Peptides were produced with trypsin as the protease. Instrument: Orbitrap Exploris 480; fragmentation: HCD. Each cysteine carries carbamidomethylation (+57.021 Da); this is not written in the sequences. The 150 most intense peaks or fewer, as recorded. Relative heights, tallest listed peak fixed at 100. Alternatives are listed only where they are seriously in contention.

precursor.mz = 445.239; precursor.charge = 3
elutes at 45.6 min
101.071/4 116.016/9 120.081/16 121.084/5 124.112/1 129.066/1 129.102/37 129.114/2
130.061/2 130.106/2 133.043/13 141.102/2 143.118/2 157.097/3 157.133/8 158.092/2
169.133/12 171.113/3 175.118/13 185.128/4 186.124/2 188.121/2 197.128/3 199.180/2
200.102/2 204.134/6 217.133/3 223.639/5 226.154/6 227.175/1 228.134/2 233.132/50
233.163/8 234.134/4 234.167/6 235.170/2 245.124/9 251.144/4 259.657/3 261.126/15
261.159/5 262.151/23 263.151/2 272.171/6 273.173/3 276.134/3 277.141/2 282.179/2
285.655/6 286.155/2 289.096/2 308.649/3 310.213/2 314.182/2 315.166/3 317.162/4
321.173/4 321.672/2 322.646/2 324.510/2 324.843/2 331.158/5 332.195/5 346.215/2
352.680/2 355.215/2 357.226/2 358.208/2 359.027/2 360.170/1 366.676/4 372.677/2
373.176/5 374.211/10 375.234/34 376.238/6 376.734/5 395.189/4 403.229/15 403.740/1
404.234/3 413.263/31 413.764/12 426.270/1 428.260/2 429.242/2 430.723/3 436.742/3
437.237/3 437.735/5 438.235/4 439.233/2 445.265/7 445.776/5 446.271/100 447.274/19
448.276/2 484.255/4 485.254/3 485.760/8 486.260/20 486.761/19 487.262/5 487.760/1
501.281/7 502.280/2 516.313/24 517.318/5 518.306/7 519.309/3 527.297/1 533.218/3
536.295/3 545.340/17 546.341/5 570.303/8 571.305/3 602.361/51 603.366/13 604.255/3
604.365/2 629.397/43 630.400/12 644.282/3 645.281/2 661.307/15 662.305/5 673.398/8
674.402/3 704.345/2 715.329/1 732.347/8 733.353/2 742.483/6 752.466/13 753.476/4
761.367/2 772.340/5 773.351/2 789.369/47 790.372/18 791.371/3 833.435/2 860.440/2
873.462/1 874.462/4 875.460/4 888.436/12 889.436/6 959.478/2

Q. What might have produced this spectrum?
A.
#1 KPFQCAGVALSR [0.99]

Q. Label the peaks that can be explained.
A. 175.118 = y_1; 262.151 = y_2; 375.234 = y_3; 188.121 = y_3++; 223.639 = y_4++; 545.340 = y_5; 602.361 = y_6; 673.398 = y_7; 833.435 = y_8; 226.154 = b_2; 501.281 = b_4; 251.144 = b_4++; 661.307 = b_5; 331.158 = b_5++; 732.347 = b_6; 366.676 = b_6++; 789.369 = b_7; 395.189 = b_7++; 888.436 = b_8; 959.478 = b_9; 158.092 = y_1-NH3; 245.124 = y_2-NH3; 357.226 = y_3-H2O; 358.208 = y_3-NH3; 428.260 = y_4-H2O; 429.242 = y_4-NH3; 355.215 = b_3-H2O; 484.255 = b_4-NH3; 644.282 = b_5-NH3; 322.646 = b_5-NH3++; 772.340 = b_7-NH3; 860.440 = a_8; 439.233 = p-H2O+++; 129.066 = int. AG; 129.102 = int. GV-CO; 143.118 = int. VA-CO; 157.097 = int. GV; 157.133 = int. AL-CO; 171.113 = int. VA; 185.128 = int. AL; 228.134 = int. AGV; 276.134 = int. FQ; 289.096 = int. QC; 533.218 = int. PFQC; 604.255 = int. PFQCA; 101.071 = imm(Q); 120.081 = imm(F); 129.114 = imm(R); 133.043 = imm(C(cam)); 130.106 = int. GV-CO isotope; 376.238 = y_3 isotope; 502.280 = b_4 isotope; 546.341 = y_5 isotope; 603.366 = y_6 isotope; 604.365 = y_6 2nd isotope; 645.281 = b_5-NH3 isotope; 662.305 = b_5 isotope; 674.402 = y_7 isotope; 733.353 = b_6 isotope; 773.351 = b_7-NH3 isotope; 790.372 = b_7 isotope; 791.371 = b_7 2nd isotope; 889.436 = b_8 isotope